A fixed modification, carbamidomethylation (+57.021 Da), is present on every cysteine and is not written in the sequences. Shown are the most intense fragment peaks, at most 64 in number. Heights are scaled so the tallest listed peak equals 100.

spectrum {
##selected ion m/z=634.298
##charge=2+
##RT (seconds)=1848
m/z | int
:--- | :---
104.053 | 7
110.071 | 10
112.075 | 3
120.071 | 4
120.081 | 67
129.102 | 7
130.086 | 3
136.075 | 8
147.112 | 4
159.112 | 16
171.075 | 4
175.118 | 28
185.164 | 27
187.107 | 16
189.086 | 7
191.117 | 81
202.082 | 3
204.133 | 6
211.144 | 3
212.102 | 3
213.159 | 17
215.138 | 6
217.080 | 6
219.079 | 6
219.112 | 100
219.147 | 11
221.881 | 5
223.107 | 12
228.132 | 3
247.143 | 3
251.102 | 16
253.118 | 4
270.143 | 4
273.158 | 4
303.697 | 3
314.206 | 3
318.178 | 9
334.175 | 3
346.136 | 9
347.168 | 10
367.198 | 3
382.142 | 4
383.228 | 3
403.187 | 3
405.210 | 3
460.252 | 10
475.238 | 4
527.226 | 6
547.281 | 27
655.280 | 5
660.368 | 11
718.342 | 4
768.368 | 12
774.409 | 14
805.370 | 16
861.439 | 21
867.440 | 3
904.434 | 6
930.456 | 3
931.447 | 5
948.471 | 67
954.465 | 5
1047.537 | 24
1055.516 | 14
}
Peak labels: 110.071: H immonium; 120.081: F immonium; 136.075: Y immonium; 175.118: y1+; 189.086: a2+; 217.080: b2+; 334.175: internal-FVS; 346.136: b3-H2O+; 403.187: y6++; 475.238: y3+; 718.342: y5+; 805.370: y6+; 904.434: y7+
Sequence: DTFVSGWHYR
Chance of being right: 0.99
Modifications: none | Explained intensity: 21% | Bonds covered: 6 of 9 | Precursor neutral mass: 1266.581 Da
Probably co-isolated: AFVSSNLSLGDR (2+), giving 219.112: b2+; 318.178: b3+; 405.210: b4+; 460.252: y4+; 547.281: y5+; 660.368: y6+; 774.409: y7+; 861.439: y8+; 948.471: y9+; 1047.537: y10+

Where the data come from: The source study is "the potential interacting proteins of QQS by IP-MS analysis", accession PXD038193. Origin (species): Arabidopsis thaliana. Experimental condition: material: anthers; time: flower stage 12-15; genotype: wild type; extract: anti-FLAG immunoprecipitation. Protein digestion was performed with trypsin. Instrument used: LTQ. Fragmentation used: HCD.